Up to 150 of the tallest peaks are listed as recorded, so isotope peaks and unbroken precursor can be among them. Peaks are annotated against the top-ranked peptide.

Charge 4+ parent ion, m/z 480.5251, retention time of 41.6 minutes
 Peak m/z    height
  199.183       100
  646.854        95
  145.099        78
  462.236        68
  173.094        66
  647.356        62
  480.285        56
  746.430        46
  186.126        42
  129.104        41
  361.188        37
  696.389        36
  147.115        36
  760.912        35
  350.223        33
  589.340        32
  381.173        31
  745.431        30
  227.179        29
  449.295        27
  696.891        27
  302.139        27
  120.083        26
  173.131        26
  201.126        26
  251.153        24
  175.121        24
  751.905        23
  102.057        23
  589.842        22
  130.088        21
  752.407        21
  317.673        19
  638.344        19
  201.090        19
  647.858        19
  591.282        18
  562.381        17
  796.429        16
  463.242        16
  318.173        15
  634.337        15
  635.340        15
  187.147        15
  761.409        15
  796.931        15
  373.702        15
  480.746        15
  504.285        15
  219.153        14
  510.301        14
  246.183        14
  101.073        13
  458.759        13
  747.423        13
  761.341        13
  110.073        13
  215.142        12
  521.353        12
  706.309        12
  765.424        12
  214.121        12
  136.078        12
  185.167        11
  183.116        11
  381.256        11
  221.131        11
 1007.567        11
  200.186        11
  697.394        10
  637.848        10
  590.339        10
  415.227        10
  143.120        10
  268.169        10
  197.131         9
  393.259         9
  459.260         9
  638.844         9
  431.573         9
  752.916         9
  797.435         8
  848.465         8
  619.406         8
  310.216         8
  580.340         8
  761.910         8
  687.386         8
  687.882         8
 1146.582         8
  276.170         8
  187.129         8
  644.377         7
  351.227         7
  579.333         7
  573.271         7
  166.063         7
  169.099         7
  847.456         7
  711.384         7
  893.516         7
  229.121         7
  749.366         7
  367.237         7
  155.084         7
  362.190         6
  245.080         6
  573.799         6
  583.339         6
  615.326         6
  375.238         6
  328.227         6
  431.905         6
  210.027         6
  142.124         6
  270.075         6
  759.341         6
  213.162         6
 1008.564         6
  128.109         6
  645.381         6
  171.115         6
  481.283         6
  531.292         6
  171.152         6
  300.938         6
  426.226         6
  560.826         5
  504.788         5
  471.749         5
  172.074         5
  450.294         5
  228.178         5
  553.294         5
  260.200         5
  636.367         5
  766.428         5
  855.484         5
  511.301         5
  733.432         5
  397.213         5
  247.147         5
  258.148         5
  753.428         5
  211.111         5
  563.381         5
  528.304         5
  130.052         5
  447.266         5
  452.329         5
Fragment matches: y1 147.115, y2 246.183, y3 393.259, y3^2 197.131, y4 521.353, y6 765.424, y7 893.516, y7^2 447.266, y8 1007.567, y8^2 504.285, y9^2 560.826, y10^2 589.340, y11^2 646.854, y11^3 431.573, y12^2 696.389, y13^2 760.912, y14^2 796.429, y14^3 531.292, b2 227.179, b3 328.227, y1-H2O 129.104, y1-NH3 130.088, y10-H2O^2 580.340, y11-H2O^2 637.848, y11-NH3^2 638.344, y12-H2O^2 687.386, y13-H2O^2 751.905, b3-H2O 310.216, b4-H2O 381.256, b5-H2O 510.301, a2 199.183, int TAE 302.139, int LTAE 415.227, immonium E 102.057, immonium F 120.083, a2 iso1 200.186, y11^3 iso1 431.905, y8^2 iso1 504.788, b5-H2O iso1 511.301, y10^2 iso1 589.842, y10^2 iso2 590.339, y11-NH3^2 iso1 638.844, y11^2 iso1 647.356, y11^2 iso2 647.858, y12-H2O^2 iso1 687.882, y12^2 iso1 696.891, y12^2 iso2 697.394, y13-H2O^2 iso1 752.407, y13^2 iso1 761.409, y13^2 iso2 761.910, y6 iso1 766.428, y14^2 iso1 796.931, y14^2 iso2 797.435, y8 iso1 1008.564
Peptide call: LLTAEVN(deam)GINKEDKFVK 0.99
Modifications: deamidation on N7; Chemical formula: C86H143N21O28; Theoretical neutral mass: 1918.0411 Da; Precursor error: +15.7 ppm; Share of listed intensity explained: 44%; Protein: NADH:ubiquinone reductase (non-electrogenic) (KII88_06460, A0AB35G001); Protein positions: 78-94; Species: Leuconostoc gelidum; Neutral mass: 1918.071 Da; Order taken from the database: E12-D13

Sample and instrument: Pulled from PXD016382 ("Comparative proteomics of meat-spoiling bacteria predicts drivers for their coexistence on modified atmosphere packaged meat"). Sample conditions: material: bacterial cells; medium: meat simulation medium; time: exponential growth phase. The peptides result from digestion with trypsin. Instrument and fragmentation method: Q Exactive HF-X, HCD.